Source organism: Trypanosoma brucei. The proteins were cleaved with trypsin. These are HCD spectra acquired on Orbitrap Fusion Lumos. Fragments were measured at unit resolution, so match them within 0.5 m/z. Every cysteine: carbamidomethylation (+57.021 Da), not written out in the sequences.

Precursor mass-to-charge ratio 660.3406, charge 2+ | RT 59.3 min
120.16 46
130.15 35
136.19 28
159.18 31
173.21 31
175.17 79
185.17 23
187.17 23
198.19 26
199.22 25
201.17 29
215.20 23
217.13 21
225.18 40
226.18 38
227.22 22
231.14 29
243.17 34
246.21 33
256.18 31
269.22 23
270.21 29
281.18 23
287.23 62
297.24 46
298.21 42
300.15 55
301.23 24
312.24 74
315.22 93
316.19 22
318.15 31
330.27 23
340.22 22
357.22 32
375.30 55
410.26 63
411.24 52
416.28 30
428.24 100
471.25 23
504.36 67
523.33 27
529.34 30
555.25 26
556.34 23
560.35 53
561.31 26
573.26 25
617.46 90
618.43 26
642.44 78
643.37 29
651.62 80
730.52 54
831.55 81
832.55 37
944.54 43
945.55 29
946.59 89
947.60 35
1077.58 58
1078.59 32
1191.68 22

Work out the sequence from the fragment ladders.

Precursor record: m/z 660.3406 | charge 2+ | neutral mass 1318.667 Da.

The y ions, taken from the C-terminus, build up from water plus a proton (19.018):
y1 175.17: +156.15 = R
y3 375.30: +200.13 = a gap that may be A + E, or L/I + S, or T + V (this step gives no order)
y4 504.36: +129.06 = E
y5 617.46: +113.10 = L/I
y6 730.52: +113.06 = L/I
y7 831.55: +101.03 = T
y8 946.59: +115.04 = D
y9 1077.58: +130.99 = M
y10 1191.68: +114.10 = N
Step from the final y ion to the whole peptide (MH+): 127.99 = K/Q

Sequence with mass gaps: (K/Q)NMDTLLE{200.13}R. Mass does not tell L from I, so L stands for either.

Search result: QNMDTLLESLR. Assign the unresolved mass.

SL weighs 200.116, for the gap of 200.13.
Whole peptide: calculated 1318.655 Da, measured 1318.667.

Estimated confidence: high, 99%
Ions assigned:
- y(1)+ +R, 175.17
- y(3)+ +SL, 375.30
- y(4)+ +E, 504.36
- y(5)+ +L, 617.46
- y(6)+ +L, 730.52
- y(7)+ +T, 831.55
- y(7)++, 416.28
- y(8)+ +D, 946.59
- y(9)+ +M, 1077.58
- y(10)+ +N, 1191.68
- b(2)+ +QN, 243.17
- y(2)-H2O+, 270.21
- b(2)-H2O+, 225.18
- b(3)-NH3+, 357.22
- b(4)-H2O+, 471.25
- b(5)-NH3+, 573.26
- a(2)+, 215.20
- prec-H2O++, 651.62
- y(5)+ M+1, 618.43
- y(7)+ M+1, 832.55
- y(8)+ M+1, 947.60
- y(9)+ M+1, 1078.59